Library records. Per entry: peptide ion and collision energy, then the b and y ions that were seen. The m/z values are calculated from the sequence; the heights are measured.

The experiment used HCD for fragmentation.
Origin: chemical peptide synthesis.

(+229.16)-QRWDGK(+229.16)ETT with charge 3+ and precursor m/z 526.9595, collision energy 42
120.066:260 [y1]
257.669:270 [b2^2]
358.229:200 [b1]
408.222:999 [b4^2]
707.414:80 [y4]
764.435:679 [y5]
815.436:200 [b4]
872.458:290 [b5]
879.462:160 [y6]
1065.541:130 [y7]

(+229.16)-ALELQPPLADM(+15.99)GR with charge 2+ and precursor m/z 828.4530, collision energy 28
175.119:40 [y1]
232.140:30 [y2]
301.207:230 [b1]
379.176:360 [y3]
414.291:180 [b2]
436.718:10 [y8^2]
543.334:340 [b3]
565.240:20 [y5]
656.418:290 [b4]
784.477:999 [b5]
872.429:450 [y8]
881.529:20 [b6]
1000.488:50 [y9]
1091.666:20 [b8]
1113.572:70 [y10]
1162.703:20 [b9]
1277.730:110 [b10]
1355.699:20 [y12]

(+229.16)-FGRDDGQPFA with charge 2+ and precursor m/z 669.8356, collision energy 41
237.123:370 [y2]
334.176:280 [y3]
377.239:120 [b1]
410.711:999 [b5^2]
434.260:100 [b2]
439.222:190 [b6^2]
503.251:340 [b7^2]
551.778:160 [b8^2]
625.312:20 [b9^2]
705.388:50 [b4]
820.415:140 [b5]
877.437:150 [b6]
962.433:40 [y9]
1005.495:110 [b7]

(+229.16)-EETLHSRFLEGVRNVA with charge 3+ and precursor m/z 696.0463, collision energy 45
359.213:390 [b1]
420.227:170 [b5^2]
459.267:90 [y4]
488.255:589 [b2]
541.793:200 [b7^2]
589.303:999 [b3]
615.357:410 [y6]
624.346:130 [y11^2]
702.387:739 [b4]
736.391:190 [b10^2]
744.400:210 [y7]
764.901:290 [b11^2]
814.436:100 [b12^2]
839.446:100 [b5]
857.484:240 [y8]
1004.552:200 [y9]

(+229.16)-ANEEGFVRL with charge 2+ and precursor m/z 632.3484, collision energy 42
132.102:40 [y1]
288.203:130 [y2]
301.207:360 [b1]
387.271:100 [y3]
415.250:240 [b2]
534.340:30 [y4]
544.293:470 [b3]
566.801:130 [b8^2]
591.361:360 [y5]
673.335:340 [b4]
720.404:170 [y6]
730.357:999 [b5]
849.446:450 [y7]
877.425:529 [b6]
963.489:100 [y8]
976.494:150 [b7]

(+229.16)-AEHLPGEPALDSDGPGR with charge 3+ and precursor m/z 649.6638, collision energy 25
284.158:141 [b3^2]
329.193:10 [y3]
340.700:202 [b4^2]
386.215:212 [y4]
389.226:40 [b5^2]
417.737:61 [b6^2]
430.250:30 [b2]
482.258:706 [b7^2]
492.741:504 [y10^2]
501.242:20 [y5]
530.785:61 [b8^2]
557.262:10 [y11^2]
566.303:161 [b9^2]
567.309:333 [b3]
588.274:101 [y6]
622.845:71 [b10^2]
634.299:999 [y13^2]
680.393:686 [b4]
690.841:71 [y14^2]
703.301:111 [y7]
781.388:71 [b13^2]
816.385:61 [y8]
887.422:40 [y9]
963.510:111 [b7]
984.474:282 [y10]
1113.517:10 [y11]
1170.539:20 [y12]
1267.591:61 [y13]

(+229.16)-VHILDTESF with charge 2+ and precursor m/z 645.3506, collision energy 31
166.086:360 [y1]
253.118:400 [y2]
329.239:190 [b1]
346.736:180 [b4^2]
404.250:969 [b5^2]
454.774:340 [b6^2]
466.298:999 [b2]
519.295:260 [b7^2]
562.811:140 [b8^2]
579.382:829 [b3]
692.466:460 [b4]
807.493:609 [b5]
908.540:150 [b6]
1037.583:250 [b7]
1124.615:30 [b8]

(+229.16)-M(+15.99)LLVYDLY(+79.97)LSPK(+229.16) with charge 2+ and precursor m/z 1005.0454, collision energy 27
376.276:150 [y1]
377.206:210 [b1]
473.328:999 [y2]
490.290:140 [b2]
560.361:360 [y3]
603.374:330 [b3]
673.445:210 [y4]
702.442:470 [b4]
865.505:200 [b5]
980.532:340 [b6]
1029.558:480 [y6]
1093.616:90 [b7]
1144.585:200 [y7]
1307.649:370 [y8]
1336.646:70 [b8]
1406.717:180 [y9]
1449.730:160 [b9]
1519.801:150 [y10]
1536.762:180 [b10]
1632.885:110 [y11]

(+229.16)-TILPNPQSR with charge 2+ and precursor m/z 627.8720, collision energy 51
175.119:410 [y1]
244.135:20 [y4^2]
262.151:120 [y2]
331.218:999 [b1]
390.210:20 [y3]
444.302:929 [b2]
487.262:230 [y4]
557.386:609 [b3]
601.305:30 [y5]
654.439:10 [b4]
698.358:130 [y6]
768.482:80 [b5]
811.442:40 [y7]
924.526:20 [y8]

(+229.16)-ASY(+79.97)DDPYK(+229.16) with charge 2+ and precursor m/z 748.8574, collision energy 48
301.207:639 [b1]
376.276:799 [y1]
388.239:360 [b2]
539.339:250 [y2]
631.269:60 [b3]
636.392:999 [y3]
746.296:320 [b4]
751.419:50 [y4]
861.323:340 [b5]
866.446:10 [y5]

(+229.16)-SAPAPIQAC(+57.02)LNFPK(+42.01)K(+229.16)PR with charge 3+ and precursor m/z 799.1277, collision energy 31
175.119:90 [y1]
272.172:170 [y2]
317.202:160 [b1]
388.239:559 [b2]
448.798:240 [y5^2]
522.332:170 [y6^2]
556.329:999 [b4]
579.353:110 [y7^2]
715.911:170 [y9^2]
751.429:170 [y10^2]
766.466:679 [b6]
815.458:160 [y11^2]
894.525:210 [b7]
896.588:759 [y5]
920.527:559 [y13^2]
965.562:180 [b8]
1004.572:460 [y15^2]
1040.090:120 [y16^2]
1043.656:230 [y6]
1111.132:100 [b16^2]
1157.699:300 [y7]
1270.783:120 [y8]

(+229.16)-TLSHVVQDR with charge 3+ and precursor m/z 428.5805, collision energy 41
175.119:879 [y1]
290.146:60 [y2]
331.218:539 [b1]
334.700:100 [b4^2]
418.204:180 [y3]
444.302:569 [b2]
517.273:509 [y4]
531.334:999 [b3]
616.341:290 [y5]
668.393:60 [b4]